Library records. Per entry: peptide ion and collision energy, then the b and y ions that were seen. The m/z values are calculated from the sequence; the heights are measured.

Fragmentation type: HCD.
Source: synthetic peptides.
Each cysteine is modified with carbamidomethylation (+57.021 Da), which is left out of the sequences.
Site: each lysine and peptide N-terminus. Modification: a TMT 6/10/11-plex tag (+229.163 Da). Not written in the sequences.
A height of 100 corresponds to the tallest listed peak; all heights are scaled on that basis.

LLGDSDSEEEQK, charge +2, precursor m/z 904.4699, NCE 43
343.25 100 b1
376.28 42 y1
456.34 30 b2
504.33 25 y2
513.36 11 b3
628.39 38 b4
633.38 15 y3
762.42 8 y4
830.45 22 b6
891.46 2 y5
917.48 4 b7
978.49 9 y6
1046.52 6 b8
1093.52 2 y7
1175.56 4 b9
1180.55 3 y8
1304.61 1 b10
1352.60 2 y10

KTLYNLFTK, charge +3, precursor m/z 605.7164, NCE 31
344.74 17 b2²⁺
376.28 22 y1
401.28 44 b3²⁺
477.32 61 y2
482.82 44 b4²⁺
539.84 100 b5²⁺
596.38 100 b6²⁺
624.39 78 y3
669.91 39 b7²⁺
720.44 11 b8²⁺
737.48 22 y4
851.52 28 y5
964.62 6 b4
1014.58 22 y6
1078.67 6 b5

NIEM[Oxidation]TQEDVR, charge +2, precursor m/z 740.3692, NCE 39
175.12 16 y1
274.19 100 y2
344.21 16 b1
389.21 4 y3
457.30 9 b2
586.34 11 b3
646.32 5 y5
733.38 3 b4
747.36 2 y6
1206.55 2 b8